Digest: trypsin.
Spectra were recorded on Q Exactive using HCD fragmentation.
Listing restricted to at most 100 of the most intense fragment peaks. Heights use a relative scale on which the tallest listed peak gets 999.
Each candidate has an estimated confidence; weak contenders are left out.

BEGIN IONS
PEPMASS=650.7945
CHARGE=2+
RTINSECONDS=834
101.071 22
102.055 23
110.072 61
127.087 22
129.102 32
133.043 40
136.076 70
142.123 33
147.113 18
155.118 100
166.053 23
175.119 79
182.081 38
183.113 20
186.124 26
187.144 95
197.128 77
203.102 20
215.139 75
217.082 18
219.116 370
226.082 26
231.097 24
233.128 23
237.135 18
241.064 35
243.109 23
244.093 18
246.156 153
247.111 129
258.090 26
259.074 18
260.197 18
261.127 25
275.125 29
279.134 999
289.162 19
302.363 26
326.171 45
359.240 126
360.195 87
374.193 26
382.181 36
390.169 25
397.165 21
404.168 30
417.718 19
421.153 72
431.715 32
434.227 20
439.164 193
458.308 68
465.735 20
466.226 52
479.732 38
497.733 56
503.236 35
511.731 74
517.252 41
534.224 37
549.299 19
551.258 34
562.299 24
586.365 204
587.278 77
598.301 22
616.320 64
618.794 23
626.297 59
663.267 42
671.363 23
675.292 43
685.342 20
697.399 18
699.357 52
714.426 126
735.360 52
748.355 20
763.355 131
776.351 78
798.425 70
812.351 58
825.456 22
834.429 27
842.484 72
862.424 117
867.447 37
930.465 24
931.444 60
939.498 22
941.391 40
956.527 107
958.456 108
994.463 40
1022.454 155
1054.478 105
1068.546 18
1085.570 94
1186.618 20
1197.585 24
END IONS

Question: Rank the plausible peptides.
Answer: M(+15.99)VIEHHVC(+57.02)PY (confident)

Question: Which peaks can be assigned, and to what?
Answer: y2 = 279.134, a2 = 219.116, y3 = 439.164, b8 = 1022.454, b6 = 763.355, b2 = 247.111, b7 = 862.424, b8-CH4SO = 958.456, y8 = 1054.478, b3 = 360.195, b8²⁺ = 511.731, y3-H2O = 421.153, b7-CH4SO = 798.425, immonium Y = 136.076, immonium H = 110.072, b5 = 626.297, y6 = 812.351, b6-CH4SO = 699.357, a6 = 735.360, y5 = 675.292, internal IEHH = 517.252, y7 = 941.391, immonium C(cam) = 133.043, a8 = 994.463, y1 = 182.081, internal HHVC(+57.02) = 534.224, b6²⁺ = 382.181, internal EHHV = 503.236, b7²⁺ = 431.715, internal EHH = 404.168, internal HH = 275.125, a7 = 834.429, internal HHV = 374.193, internal C(+57.02)P = 258.090, b5-CH4SO = 562.299, precursor-CH4SO²⁺ = 618.794, immonium E = 102.055, a5 = 598.301, internal HVC(+57.02) = 397.165, b2-CH4SO = 183.113, internal HV = 237.135

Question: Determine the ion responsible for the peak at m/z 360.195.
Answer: The ion observed at m/z 360.195 is b3. It represents the first 3 residues (MVI), charge 1+.

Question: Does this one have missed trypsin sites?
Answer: Missed sites: 0.

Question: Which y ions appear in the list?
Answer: y1, y2, y3, y5, y6, y7 and y8.

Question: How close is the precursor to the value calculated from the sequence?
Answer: The m/z should be 650.7943 in theory, so the error is +0.3 ppm.